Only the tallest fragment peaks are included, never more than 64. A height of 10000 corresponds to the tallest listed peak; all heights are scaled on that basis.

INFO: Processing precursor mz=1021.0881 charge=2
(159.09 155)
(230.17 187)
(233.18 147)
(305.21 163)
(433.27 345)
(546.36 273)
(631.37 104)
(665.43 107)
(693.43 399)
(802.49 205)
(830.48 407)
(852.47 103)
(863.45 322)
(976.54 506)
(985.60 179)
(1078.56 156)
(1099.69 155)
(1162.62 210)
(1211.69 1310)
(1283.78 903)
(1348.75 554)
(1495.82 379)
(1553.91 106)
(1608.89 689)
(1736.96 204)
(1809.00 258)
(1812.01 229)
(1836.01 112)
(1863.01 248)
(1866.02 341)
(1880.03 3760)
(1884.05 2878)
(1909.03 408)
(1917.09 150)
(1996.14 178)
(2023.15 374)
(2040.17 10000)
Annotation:
* 1211.69 = y8
* 1348.75 = y9
* 1495.82 = y10
* 433.27 = b1
* 546.36 = b2
* 693.43 = b3
* 830.48 = b4
* 1078.56 = b6
* 665.43 = a3
* 802.49 = a4
* 305.21 = cleaved tag
Rank 1: (+304.21)-QLFHPEQLITGK(+304.21) plus a sodium ion in place of a proton (+21.982 Da), site not determined - possible
Measured neutral mass: 2040.162 Da

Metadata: The sample was obtained from Rattus norvegicus. Sample conditions: material: hippocampus; time: aged (70 weeks old at start); tmt mix: ethanol gavage and water gavage rats; fraction: 15. The peptides come from proteins digested with trypsin. The spectra were recorded on Q Exactive HF.